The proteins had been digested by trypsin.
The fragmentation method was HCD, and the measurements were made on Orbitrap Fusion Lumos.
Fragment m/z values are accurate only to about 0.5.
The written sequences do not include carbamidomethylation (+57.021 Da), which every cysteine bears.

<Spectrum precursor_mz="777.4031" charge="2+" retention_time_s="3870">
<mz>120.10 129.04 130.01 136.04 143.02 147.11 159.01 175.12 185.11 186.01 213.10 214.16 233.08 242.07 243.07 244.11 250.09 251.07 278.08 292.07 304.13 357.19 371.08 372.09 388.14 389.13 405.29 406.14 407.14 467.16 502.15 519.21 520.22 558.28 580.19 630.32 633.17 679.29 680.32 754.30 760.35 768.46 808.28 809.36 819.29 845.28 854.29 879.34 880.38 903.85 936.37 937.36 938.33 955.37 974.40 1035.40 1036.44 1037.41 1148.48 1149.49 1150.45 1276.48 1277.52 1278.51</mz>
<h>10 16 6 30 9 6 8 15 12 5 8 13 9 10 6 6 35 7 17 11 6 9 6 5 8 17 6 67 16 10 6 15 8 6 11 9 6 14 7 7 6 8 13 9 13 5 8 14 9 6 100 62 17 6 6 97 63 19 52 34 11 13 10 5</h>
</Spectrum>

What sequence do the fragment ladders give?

Precursor (2+) at m/z 777.4031: neutral mass 1552.792 Da.

y ladder (C-terminus first), start = water + proton (19.018):
y1 175.12: +156.10 = R
y2 304.13: +129.01 = E
y3 467.16: +163.03 = Y
y4 580.19: +113.03 = L/I
y5 679.29: +99.10 = V
y6 808.28: +128.99 = E
y7 879.34: +71.06 = A
y8 936.37: +57.03 = G
y9 1035.40: +99.03 = V
y10 1148.48: +113.08 = L/I
y11 1276.48: +128.00 = K/Q
The last y ion falls 277.32 short of MH+, which corresponds to a gap consistent with N + Y

Beginning at a proton (1.007), read the b ions from the N-terminus:
b2 278.08: +277.07 = a gap consistent with N + Y
b3 406.14: +128.06 = K/Q
b4 519.21: +113.07 = L/I
b? 974.40: +455.19 = a gap of unknown composition

The steps fix [gap 277.07](K/Q)LVGAEVLYER, where a mass stands for residues that they leave open. Any L could be I.

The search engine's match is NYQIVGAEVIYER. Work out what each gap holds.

The gap of 277.07 is NY, calculated 277.106.
Total: 1552.789 Da calculated, 1552.792 Da from the precursor.

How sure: firm, 99%
What each peak is: 136.04 = Y immonium | 175.12 = y1 | 250.09 = a2 | 278.08 = b2 | 304.13 = y2 | 388.14 = b3-H2O | 389.13 = b3-NH3 | 406.14 = b3 | 407.14 = b3 13C | 467.16 = y3 | 502.15 = b4-NH3 | 519.21 = b4 | 580.19 = y4 | 679.29 = y5 | 680.32 = y5 13C | 768.46 = prec-H2O++ | 808.28 = y6 | 879.34 = y7 | 880.38 = y7 13C | 936.37 = y8 | 937.36 = y8 13C | 974.40 = b9 | 1035.40 = y9 | 1036.44 = y9 13C | 1148.48 = y10 | 1149.49 = y10 13C | 1276.48 = y11 | 1277.52 = y11 13C